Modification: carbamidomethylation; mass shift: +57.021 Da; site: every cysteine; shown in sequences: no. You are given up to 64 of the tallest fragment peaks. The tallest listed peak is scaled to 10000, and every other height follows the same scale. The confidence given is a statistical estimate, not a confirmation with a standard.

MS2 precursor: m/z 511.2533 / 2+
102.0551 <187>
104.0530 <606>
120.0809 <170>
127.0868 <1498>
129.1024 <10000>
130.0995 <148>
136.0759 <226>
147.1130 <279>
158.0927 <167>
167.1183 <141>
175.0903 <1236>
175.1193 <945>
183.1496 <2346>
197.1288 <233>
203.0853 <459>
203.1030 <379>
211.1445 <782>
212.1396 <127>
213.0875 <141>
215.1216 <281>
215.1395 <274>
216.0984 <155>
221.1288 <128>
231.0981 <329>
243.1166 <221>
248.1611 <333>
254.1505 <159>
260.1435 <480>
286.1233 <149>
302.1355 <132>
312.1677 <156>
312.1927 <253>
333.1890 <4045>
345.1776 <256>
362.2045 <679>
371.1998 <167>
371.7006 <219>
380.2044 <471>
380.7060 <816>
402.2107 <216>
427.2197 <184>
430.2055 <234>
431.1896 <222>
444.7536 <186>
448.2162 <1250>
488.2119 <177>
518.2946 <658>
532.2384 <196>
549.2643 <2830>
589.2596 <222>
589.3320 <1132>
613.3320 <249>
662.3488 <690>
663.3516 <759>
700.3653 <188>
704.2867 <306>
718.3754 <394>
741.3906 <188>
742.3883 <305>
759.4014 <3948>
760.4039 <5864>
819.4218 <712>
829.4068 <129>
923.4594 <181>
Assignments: 147.11 (y(1) +K); 248.16 (y(2) +T); 362.20 (y(3) +N); 518.29 (y(5) +GV); 589.33 (y(6) +A); 718.38 (y(7) +E); 819.42 (y(8) +T); 203.09 (b(2) +AM); 129.10 (y(1)-H2O); 345.18 (y(3)-NH3); 700.37 (y(7)-H2O); 286.12 (b(3)-H2O); 175.09 (a(2)); 102.06 (immonium E); 104.05 (immonium M)
Match: AMTEAGVNTK
Confidence: very likely
Could also be: n/a
Formula: C41H72N12O16S | Error: +1.0 ppm | Bonds covered: 7 of 9 | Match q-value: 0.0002 | Protein's organism: Fusobacterium nucleatum | Precursor neutral mass: 1020.492 Da | Residues the ladder does not order: A1-M2, G6-V7

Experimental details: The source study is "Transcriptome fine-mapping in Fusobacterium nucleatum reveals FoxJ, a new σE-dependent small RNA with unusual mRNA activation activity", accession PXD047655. In terms of species, the sample is from Fusobacterium nucleatum subsp. nucleatum ATCC 23726. Experimental condition: strain: ATCC 23726; material: cells; genome: NZ_CP028109.1. Enzyme: trypsin. Instrument and fragmentation method: Orbitrap Fusion, HCD.